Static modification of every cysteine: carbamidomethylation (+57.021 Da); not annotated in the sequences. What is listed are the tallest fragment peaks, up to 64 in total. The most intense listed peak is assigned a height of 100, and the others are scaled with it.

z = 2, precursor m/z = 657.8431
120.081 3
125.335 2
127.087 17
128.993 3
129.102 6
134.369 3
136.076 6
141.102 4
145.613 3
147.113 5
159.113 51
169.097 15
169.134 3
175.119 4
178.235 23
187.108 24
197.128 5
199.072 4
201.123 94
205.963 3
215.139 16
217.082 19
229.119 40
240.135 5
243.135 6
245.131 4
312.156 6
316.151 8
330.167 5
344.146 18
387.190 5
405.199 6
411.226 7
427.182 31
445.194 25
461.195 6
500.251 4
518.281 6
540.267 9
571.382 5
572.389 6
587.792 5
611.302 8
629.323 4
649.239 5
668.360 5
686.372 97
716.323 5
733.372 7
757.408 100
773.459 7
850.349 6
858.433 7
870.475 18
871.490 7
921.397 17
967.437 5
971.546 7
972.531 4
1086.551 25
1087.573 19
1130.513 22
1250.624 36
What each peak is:
m/z 147.113: y1
m/z 405.199: y3
m/z 518.281: y4
m/z 686.372: y6
m/z 757.408: y7
m/z 971.546: y9
m/z 1086.551: y10
m/z 229.119: b2
m/z 344.146: b3
m/z 445.194: b4
m/z 629.323: b6
m/z 129.102: y1-H2O
m/z 387.190: y3-H2O
m/z 668.360: y6-H2O
m/z 427.182: b4-H2O
m/z 540.267: b5-H2O
m/z 611.302: b6-H2O
m/z 201.123: a2
m/z 316.151: a3
m/z 141.102: int AP-CO
m/z 169.097: int AP
m/z 197.128: int TI-H2O
m/z 199.072: int DT-H2O
m/z 215.139: int TI
m/z 217.082: int DT
m/z 240.135: int APA
m/z 243.135: int LE
m/z 312.156: int IDT-H2O
m/z 330.167: int IDT
m/z 411.226: int PALE
Match: DIDTIAPALEEK
Est. probability: 0.99
PTMs: none
Monoisotopic mass: 1313.6715 Da
Mass error: +0.1 ppm
Matched intensity: 63%
Bond coverage: 8 of 11
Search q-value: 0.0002
Protein match: Uncharacterized protein LOC113494766 (LOC113494766, A0A7E5VL59)
Residues: 202-213
Species: Trichoplusia ni
Residues the ladder does not order: D1-I2, P7-A8

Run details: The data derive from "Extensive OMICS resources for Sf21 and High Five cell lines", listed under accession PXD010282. Species listed for the study: Spodoptera frugiperda and Trichoplusia ni. The sample: strain: High Five; material: cells; extract: tryptic peptides, high pH reversed-phase prefractionated; method: MaxQuant Andromeda peak list, HCD FTMS. Protein digestion was performed with trypsin. Fragment peaks have been charge-reduced to 1+ wherever their charge could be determined.